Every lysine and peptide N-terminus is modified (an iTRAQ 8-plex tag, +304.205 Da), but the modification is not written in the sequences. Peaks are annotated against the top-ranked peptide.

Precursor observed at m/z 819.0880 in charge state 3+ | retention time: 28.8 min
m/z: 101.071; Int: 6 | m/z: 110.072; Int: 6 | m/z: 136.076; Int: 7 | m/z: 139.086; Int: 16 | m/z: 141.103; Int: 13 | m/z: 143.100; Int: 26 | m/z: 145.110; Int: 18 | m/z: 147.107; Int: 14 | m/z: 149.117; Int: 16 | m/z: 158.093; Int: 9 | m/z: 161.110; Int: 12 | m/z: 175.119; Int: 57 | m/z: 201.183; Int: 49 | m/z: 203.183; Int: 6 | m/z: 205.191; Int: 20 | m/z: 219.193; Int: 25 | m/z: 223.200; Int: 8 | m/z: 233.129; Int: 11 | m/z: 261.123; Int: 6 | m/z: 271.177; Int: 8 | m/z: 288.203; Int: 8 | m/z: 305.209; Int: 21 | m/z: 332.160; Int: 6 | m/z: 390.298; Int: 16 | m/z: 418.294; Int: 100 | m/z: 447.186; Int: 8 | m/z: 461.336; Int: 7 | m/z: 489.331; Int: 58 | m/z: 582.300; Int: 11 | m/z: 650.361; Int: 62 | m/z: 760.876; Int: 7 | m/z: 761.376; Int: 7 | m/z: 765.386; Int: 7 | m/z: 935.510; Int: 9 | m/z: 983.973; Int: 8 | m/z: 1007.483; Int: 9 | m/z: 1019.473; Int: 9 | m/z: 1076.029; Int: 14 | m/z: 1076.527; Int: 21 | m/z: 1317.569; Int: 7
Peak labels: 418.294 b1; 650.361 y5; 489.331 b2; 175.119 y1; 305.209 intact tag; 1076.527 b16-NH3^2 isotope; 390.298 a1; 1076.029 b16-NH3^2; 582.300 y9^2; 233.129 internal PY-CO; 158.093 y1-NH3; 935.510 b6; 1019.473 y17^2; 1007.483 y8; 983.973 y16^2; 271.177 y2-NH3; 447.186 internal PYAD; 288.203 y2; 761.376 y12^2 isotope; 760.876 y12^2; 461.336 a2; 765.386 y6; 136.076 Imm-Y; 261.123 internal PY; 332.160 internal APY; 101.071 Imm-Q
Match: LAPYADEIDRQNDFSQLR
ID confidence: near certain, 99%
Molecular formula: C100[13C]7H167N30[15N]O35; Monoisotopic mass: 2454.2446 Da; Error: -1.0 ppm; Share of listed intensity explained: 67%; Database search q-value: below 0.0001; Source protein: Isovaleryl-CoA dehydrogenase, mitochondrial (A0A3Q1G4K4); Location: 57-74; Observed mass: 2454.242 Da; Order not shown by the fragments: P3-D6, E7-D9, Q11-N12, F14-Q16

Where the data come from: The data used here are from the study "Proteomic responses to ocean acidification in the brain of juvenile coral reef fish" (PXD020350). Sampled organism(s): Acanthochromis polyacanthus. Experimental condition: material: whole brain; time: juvenile, 5 weeks old; extract: protein, tryptic peptides, SCX fractionated; mixed channels: control and elevated CO2 (short-term, long-term, inter-generational) for sensitive and tolerant parental phenotypes. Peptides were generated by digestion with trypsin. The data come from Q Exactive HF.